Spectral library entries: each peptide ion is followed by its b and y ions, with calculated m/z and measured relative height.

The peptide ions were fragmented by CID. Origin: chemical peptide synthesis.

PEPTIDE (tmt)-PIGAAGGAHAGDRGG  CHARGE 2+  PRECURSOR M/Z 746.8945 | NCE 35
BEGIN PEAKS
289.16=52 [y3]
327.22=4 [b1]
399.19=2 [y9^2]
427.70=2 [y10^2]
440.31=42 [b2]
461.21=17 [y5]
463.22=2 [y11^2]
481.27=41 [b9^2]
497.33=39 [b3]
498.73=13 [y12^2]
516.79=19 [b10^2]
527.24=7 [y13^2]
532.25=22 [y6]
545.30=17 [b11^2]
568.37=64 [b4]
583.79=8 [y14^2]
602.82=32 [b12^2]
639.40=50 [b5]
669.31=41 [y7]
680.87=93 [b13^2]
696.42=27 [b6]
709.38=64 [b14^2]
740.34=6 [y8]
753.45=13 [b7]
797.36=18 [y9]
824.48=61 [b8]
854.39=59 [y10]
925.42=57 [y11]
961.54=31 [b9]
996.46=23 [y12]
1032.58=18 [b10]
1053.48=100 [y13]
1089.60=5 [b11]
1166.57=26 [y14]
1204.63=82 [b12]
END PEAKS

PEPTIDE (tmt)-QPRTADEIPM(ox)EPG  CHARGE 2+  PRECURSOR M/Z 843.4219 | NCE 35
BEGIN PEAKS
358.23=7 [b1]
449.75=9 [b6^2]
514.27=7 [b7^2]
546.22=26 [y5]
570.81=7 [b8^2]
619.34=4 [b9^2]
659.31=4 [y6]
692.86=13 [b10^2]
757.38=100 [b11^2]
783.47=2 [b5]
805.91=4 [b12^2]
898.49=33 [b6]
1027.54=24 [b7]
1140.62=78 [b8]
1328.62=9 [y12]
1384.71=2 [b10]
1513.75=4 [b11]
END PEAKS

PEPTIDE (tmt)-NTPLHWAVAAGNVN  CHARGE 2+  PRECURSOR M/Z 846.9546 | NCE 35
BEGIN PEAKS
344.21=1 [b1]
445.26=2 [b2]
474.23=3 [y5]
525.29=16 [b7^2]
545.27=5 [y6]
574.82=22 [b8^2]
610.34=29 [b9^2]
644.34=4 [y7]
645.86=22 [b10^2]
655.40=6 [b4]
674.37=13 [b11^2]
715.37=3 [y8]
731.39=60 [b12^2]
780.93=100 [b13^2]
792.46=13 [b5]
901.45=3 [y9]
978.54=12 [b6]
1038.51=3 [y10]
1049.57=11 [b7]
1148.64=24 [b8]
1219.68=13 [b9]
1248.65=1 [y12]
1290.72=6 [b10]
1347.74=1 [b11]
END PEAKS

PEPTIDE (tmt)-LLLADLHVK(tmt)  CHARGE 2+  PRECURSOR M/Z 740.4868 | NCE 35
BEGIN PEAKS
343.25=30 [b1]
363.25=1 [y4^2]
376.28=60 [y1]
456.34=32 [b2]
475.34=45 [y2]
503.32=3 [b7^2]
512.82=3 [y7^2]
552.85=2 [b8^2]
569.42=39 [b3]
612.40=34 [y3]
640.46=21 [b4]
725.49=92 [y4]
755.49=100 [b5]
840.51=23 [y5]
868.57=31 [b6]
911.55=32 [y6]
1005.63=41 [b7]
1024.64=30 [y7]
1104.70=33 [b8]
1137.72=24 [y8]
END PEAKS